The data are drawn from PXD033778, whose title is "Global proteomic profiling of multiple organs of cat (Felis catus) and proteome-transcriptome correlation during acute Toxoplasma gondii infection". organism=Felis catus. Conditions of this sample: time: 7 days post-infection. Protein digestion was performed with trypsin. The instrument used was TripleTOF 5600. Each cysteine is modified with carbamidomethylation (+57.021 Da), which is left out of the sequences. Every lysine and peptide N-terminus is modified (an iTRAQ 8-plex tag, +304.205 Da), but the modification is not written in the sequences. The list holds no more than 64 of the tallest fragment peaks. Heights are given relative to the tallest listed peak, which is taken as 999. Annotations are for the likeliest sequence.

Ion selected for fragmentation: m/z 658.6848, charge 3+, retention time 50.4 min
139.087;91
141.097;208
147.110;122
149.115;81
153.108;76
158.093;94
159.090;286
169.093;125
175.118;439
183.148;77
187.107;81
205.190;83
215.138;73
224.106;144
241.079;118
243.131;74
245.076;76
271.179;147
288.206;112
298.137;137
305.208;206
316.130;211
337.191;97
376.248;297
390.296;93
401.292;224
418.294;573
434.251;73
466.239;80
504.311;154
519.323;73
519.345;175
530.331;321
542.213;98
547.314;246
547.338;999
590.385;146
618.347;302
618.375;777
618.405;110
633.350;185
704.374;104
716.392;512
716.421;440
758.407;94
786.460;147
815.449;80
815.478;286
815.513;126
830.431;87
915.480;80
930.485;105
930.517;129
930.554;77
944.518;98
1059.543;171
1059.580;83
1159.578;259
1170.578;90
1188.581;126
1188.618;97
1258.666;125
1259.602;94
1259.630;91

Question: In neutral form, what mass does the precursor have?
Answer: 1973.033 Da [(m/z − 1.00728) × 3].

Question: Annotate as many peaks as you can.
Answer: 175.118 is y1, 288.206 is y2, 401.292 is y3, 530.331 is y4, 716.421 is y5, 815.478 is y6, 930.517 is y7, 1059.543 is y8, 1188.581 is y9, 1259.630 is y10, 418.294 is b1, 547.338 is b2, 618.375 is b3, 786.460 is b5, 1159.578 is b8, 1258.666 is b9, 158.093 is y1-NH3, 271.179 is y2-NH3, 1170.578 is y9-H2O, 390.296 is a1, 519.345 is a2, 590.385 is a3, 245.076 is internal-ED, 316.130 is internal-WE, 542.213 is internal-PAEED, 159.090 is immonium W

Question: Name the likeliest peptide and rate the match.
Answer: LEAPAEEDVWEILR (very high)

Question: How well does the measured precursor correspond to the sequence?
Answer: The mass error is -4.4 ppm, as the calculated m/z is 658.6877.

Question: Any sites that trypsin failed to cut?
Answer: Zero.